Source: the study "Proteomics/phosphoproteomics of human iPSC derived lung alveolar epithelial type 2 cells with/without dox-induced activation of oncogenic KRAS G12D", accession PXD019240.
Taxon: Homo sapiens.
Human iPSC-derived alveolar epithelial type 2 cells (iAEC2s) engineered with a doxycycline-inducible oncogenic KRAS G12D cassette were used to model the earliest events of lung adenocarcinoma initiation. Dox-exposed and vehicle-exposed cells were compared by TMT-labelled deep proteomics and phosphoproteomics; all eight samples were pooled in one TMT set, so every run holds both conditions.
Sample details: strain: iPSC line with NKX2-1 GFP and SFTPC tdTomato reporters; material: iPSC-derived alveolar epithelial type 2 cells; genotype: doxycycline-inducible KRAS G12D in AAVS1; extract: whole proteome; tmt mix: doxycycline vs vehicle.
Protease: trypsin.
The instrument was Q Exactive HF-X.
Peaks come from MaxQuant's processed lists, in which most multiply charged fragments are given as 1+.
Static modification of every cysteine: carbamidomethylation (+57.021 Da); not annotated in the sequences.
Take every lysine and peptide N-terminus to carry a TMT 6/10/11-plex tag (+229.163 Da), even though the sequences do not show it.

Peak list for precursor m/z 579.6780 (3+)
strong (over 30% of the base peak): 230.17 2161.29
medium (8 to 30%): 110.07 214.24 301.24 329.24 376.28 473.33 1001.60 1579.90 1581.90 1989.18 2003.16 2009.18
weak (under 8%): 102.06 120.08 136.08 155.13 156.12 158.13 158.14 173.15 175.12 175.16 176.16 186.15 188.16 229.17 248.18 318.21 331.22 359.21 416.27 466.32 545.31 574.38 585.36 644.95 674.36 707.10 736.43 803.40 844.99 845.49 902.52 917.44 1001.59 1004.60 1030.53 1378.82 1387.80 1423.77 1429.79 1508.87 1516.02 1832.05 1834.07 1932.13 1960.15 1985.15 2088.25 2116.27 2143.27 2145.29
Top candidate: EGIKDGATMK
Match probability: 90%
Mods: only the fixed ones; Elemental formula: C67[13C]12H136N15[15N]3O22S; Precursor mass error: +0.6 ppm; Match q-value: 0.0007; Protein match: RAC-alpha serine/threonine-protein kinase (AKT1, P31749); Position in protein: 298-307; Species: Homo sapiens
Ions assigned: 230.17: intact tag, 376.28: y1+, 1001.60: b5+, 736.43: y5+, 1378.82: y9+, 102.06: immonium E, 359.21: b1+, 331.22: a1+